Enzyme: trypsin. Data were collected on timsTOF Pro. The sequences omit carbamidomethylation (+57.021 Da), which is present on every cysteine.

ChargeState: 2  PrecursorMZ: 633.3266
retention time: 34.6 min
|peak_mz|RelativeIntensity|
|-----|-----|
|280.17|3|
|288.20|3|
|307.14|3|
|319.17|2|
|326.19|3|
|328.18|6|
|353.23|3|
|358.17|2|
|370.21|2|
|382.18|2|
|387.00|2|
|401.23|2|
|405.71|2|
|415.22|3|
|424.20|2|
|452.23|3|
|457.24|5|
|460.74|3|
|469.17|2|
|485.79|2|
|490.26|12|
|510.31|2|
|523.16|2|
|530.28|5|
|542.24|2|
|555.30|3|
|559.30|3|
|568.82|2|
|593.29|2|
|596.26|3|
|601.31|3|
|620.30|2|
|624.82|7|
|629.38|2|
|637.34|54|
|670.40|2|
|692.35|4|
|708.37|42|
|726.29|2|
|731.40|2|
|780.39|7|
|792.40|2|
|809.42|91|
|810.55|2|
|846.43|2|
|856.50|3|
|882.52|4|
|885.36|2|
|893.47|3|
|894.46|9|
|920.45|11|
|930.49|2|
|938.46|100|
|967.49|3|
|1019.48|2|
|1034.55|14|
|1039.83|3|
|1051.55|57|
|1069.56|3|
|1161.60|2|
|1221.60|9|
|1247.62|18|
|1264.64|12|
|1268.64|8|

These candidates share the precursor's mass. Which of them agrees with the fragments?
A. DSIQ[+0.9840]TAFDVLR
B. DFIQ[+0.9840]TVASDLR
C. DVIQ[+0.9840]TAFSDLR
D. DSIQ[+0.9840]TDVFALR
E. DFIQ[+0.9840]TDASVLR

Final answer: C, DVIQ[+0.9840]TAFSDLR.

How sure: near certain, 99%
Matched peaks: 288.20 y2; 319.17 y5^2+; 328.18 b3; 415.22 internal IQ[+0.9840]TA; 457.24 b4; 490.26 y4; 620.30 y5-NH3; 624.82 parent-NH3^2+; 637.34 y5; 708.37 y6; 792.40 y7-NH3; 809.42 y7; 920.45 y8-H2O; 938.46 y8; 1051.55 y9